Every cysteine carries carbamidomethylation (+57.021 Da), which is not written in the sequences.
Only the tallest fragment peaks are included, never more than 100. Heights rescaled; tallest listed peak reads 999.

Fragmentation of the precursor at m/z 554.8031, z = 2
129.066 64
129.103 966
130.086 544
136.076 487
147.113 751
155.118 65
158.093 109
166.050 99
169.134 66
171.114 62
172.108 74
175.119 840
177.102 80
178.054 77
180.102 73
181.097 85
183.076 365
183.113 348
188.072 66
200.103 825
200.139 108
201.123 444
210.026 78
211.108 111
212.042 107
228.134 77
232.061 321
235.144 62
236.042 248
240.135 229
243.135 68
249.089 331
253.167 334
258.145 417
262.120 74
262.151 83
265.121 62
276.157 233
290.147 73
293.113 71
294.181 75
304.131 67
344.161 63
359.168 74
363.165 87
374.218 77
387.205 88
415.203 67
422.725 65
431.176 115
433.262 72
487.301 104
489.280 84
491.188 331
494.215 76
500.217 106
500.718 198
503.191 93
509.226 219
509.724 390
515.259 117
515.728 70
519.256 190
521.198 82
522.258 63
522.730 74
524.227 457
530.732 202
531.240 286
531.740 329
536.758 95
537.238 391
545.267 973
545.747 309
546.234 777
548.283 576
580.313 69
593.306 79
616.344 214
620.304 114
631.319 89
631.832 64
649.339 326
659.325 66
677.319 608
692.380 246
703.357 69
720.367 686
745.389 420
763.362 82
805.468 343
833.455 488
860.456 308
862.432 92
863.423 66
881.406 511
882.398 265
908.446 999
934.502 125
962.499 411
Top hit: IRYDTALEK, 0.99
Elemental formula: C49H81N13O16; Theoretical neutral mass: 1107.5924 Da; Mass error: -0.7 ppm; Matched intensity: 29%; Bonds covered: 6 of 8; Source protein: BAR domain-containing protein (DDB_G0285851, Q54MM9); Order not fixed by the main ion series: I1-Y3
Fragment assignments: y1 = 147.11, y2 = 276.16, b3 = 433.26, b4 = 548.28, b5 = 649.34, b6 = 720.37, b7 = 833.46, b8 = 962.50, y1-18 = 129.10, y1-17 = 130.09, y2-18 = 258.15, y6-17 = 659.33, b2-17 = 253.17, b5-18 = 631.32, a6 = 692.38, a8 = 934.50, imm Y = 136.08
Probably mixed in: AQYEEIAQR/2 at m/z 554.28, with y1 = 175.12, b2 = 200.10, b3 = 363.17, y3 = 374.22, y4 = 487.30, y5 = 616.34, y6 = 745.39, y7 = 908.45

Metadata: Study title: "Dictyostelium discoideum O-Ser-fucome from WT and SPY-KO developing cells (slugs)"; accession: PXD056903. Species: Dictyostelium discoideum. Conditions of this sample: strain: AX3; genotype: wild type; treatment: immunoprecipitation with anti-O-Ser-fucose antibody; extract: anti-FOS immunoprecipitate. Proteins were cut into peptides with trypsin. Spectra were acquired by HCD fragmentation; the instrument was Q Exactive Plus.